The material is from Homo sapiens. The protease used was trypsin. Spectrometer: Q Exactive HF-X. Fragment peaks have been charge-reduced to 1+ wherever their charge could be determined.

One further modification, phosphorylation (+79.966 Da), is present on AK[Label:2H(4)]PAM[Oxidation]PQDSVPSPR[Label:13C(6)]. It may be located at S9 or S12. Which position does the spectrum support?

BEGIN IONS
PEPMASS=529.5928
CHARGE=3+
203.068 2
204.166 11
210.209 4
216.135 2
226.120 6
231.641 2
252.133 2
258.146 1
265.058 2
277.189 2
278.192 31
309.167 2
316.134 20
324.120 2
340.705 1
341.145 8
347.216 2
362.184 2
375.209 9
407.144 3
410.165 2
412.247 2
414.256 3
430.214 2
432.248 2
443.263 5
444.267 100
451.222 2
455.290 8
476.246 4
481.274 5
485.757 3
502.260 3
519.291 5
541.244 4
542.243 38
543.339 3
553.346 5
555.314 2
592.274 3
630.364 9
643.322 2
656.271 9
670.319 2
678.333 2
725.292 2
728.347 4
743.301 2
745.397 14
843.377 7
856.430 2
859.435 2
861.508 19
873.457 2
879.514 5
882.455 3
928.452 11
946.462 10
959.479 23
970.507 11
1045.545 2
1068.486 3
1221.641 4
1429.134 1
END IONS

The site is S12, and the peptide is written AK[Label:2H(4)]PAM[Oxidation]PQDSVPS[Phospho]PR[Label:13C(6)]. The assignment to S12 agrees with y4 at 542.243, b9 at 946.462 and b10 at 1045.545, while the assignment to S9 does not.

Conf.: very strong
Identified fragments:
* 203.068 = internal DS
* 204.166 = b2
* 226.120 = internal PQ
* 265.058 = internal PS[Phospho]
* 278.192 = y2
* 316.134 = internal PAM[Oxidation]
* 341.145 = internal PQD
* 347.216 = y3-H3PO4
* 430.214 = b8++
* 444.267 = y4-H3PO4
* 455.290 = b5-CH4SO
* 485.757 = y9-H3PO4++
* 502.260 = b5-NH3
* 519.291 = b5
* 541.244 = internal PAM[Oxidation]PQ
* 542.243 = y4
* 543.339 = y5-H3PO4
* 630.364 = y6-H3PO4
* 643.322 = y12-H3PO4++
* 656.271 = internal PAM[Oxidation]PQD
* 728.347 = y6
* 745.397 = y7-H3PO4
* 843.377 = y7
* 859.435 = b8
* 873.457 = y8-H3PO4
* 928.452 = b9-H2O
* 946.462 = b9
* 970.507 = y9-H3PO4
* 1045.545 = b10
* 1068.486 = y9